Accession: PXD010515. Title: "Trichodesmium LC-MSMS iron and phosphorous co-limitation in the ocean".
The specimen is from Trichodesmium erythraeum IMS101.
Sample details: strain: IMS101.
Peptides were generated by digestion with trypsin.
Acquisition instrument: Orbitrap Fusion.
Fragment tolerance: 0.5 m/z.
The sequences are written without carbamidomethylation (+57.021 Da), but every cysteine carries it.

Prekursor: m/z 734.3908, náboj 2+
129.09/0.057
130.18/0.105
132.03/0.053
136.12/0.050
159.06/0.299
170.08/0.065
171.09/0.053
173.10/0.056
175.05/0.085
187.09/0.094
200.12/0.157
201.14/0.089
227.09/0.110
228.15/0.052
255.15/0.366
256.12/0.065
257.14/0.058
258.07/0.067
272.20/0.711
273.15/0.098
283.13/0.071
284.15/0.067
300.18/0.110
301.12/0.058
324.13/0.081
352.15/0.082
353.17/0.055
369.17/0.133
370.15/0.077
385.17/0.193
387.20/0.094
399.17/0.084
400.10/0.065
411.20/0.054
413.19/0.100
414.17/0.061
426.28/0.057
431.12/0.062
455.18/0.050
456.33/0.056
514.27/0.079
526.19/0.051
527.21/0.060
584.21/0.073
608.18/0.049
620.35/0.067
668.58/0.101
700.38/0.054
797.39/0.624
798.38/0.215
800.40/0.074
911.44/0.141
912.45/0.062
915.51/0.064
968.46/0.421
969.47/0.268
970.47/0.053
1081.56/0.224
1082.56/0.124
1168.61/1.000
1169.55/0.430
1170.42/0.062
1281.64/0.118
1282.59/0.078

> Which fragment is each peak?
y1: 175.05
y2-NH3: 255.15
y2 or a2: 272.20
b2-NH3: 283.13
b2: 300.18
b3-H2O: 369.17
y3: 385.17
b3: 387.20
y6²⁺: 399.17
y7²⁺: 456.33
y4: 514.27
y5: 700.38
y6: 797.39
y6 13C: 798.38
y7: 911.44
y7 13C: 912.45
y8: 968.46
y8 13C: 969.47
y9: 1081.56
y9 13C: 1082.56
y10: 1168.61
y10 13C: 1169.55
y11: 1281.64
y11 13C: 1282.59

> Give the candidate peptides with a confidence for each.
WLSLGNPWEIPR (0.99)

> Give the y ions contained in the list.
y1, y3, y4, y5, y6, y7, y8, y9, y10 and y11.

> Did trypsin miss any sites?
Zero missed sites.

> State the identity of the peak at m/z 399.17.
m/z 399.17 = y6²⁺; the last 6 residues (PWEIPR), charge 2+.